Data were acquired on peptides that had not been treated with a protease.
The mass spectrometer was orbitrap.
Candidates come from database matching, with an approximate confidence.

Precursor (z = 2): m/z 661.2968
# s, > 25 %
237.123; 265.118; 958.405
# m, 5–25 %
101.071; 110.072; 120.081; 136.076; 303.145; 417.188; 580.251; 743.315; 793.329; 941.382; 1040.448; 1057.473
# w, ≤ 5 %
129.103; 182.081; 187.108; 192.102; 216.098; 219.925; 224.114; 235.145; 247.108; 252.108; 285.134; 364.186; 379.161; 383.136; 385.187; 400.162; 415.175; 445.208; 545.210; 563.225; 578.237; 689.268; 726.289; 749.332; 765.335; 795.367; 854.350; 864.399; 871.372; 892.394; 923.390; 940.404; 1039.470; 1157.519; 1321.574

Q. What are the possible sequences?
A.
#1 TYVSQYYNHF	99%

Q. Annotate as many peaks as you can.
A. 237.123 is a2, 265.118 is b2, 958.405 is y7, 136.076 is imm Y, 1057.473 is y8, 303.145 is y2, 743.315 is y5, 941.382 is y7-NH3, 417.188 is y3, 110.072 is imm H, 580.251 is y4, 120.081 is imm F, 101.071 is imm Q, 1040.448 is y8-NH3, 216.098 is internal SQ, 252.108 is internal NH, 854.350 is y6-NH3, 364.186 is b3, 400.162 is y3-NH3, 379.161 is internal SQY, 726.289 is y5-NH3, 563.225 is y4-NH3, 285.134 is y2-H2O, 187.108 is internal VS, 415.175 is internal YNH, 871.372 is y6, 578.237 is internal YYNH, 224.114 is internal NH-CO, 247.108 is b2-H2O, 1039.470 is y8-H2O

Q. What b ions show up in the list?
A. b2 and b3.

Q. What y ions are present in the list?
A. y2, y3, y4, y5, y6, y7 and y8.